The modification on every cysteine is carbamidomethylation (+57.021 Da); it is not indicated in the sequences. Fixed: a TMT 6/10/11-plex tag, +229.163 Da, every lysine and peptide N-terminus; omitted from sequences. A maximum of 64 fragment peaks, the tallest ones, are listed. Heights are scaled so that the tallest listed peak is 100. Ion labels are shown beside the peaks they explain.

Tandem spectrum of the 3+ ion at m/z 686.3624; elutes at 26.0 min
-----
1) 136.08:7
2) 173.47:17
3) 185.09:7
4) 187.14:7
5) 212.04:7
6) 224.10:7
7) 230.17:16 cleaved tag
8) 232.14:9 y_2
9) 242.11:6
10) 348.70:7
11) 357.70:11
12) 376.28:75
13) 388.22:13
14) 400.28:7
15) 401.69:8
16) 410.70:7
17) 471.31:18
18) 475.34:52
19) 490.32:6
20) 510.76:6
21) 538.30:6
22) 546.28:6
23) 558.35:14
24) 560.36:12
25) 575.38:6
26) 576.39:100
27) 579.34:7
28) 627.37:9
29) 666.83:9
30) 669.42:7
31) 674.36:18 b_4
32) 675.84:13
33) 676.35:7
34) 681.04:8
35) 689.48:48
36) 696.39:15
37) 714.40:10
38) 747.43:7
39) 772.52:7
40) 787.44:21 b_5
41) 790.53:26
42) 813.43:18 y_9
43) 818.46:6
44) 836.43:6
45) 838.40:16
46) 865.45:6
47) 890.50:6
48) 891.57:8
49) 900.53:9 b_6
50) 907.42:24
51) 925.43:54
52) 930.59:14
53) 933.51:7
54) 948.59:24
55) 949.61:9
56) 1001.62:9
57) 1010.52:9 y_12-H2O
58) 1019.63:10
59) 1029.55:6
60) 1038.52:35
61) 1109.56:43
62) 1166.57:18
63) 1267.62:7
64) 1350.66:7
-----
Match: ESLDILEGGTPGAVAAN(deam)GR [40%] / other [60%]

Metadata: Derived from Chlamydomonas reinhardtii. The study examines extracellular vesicles released by the green microalga Chlamydomonas reinhardtii at different growth stages and under nitrogen depletion. EV proteomes were compared across logarithmic growth, nitrogen depletion and plateau (stationary) stage cultures, each in triplicate. Sample conditions: material: extracellular vesicles from culture medium. Protease: trypsin. Instrument: Orbitrap Fusion, HCD.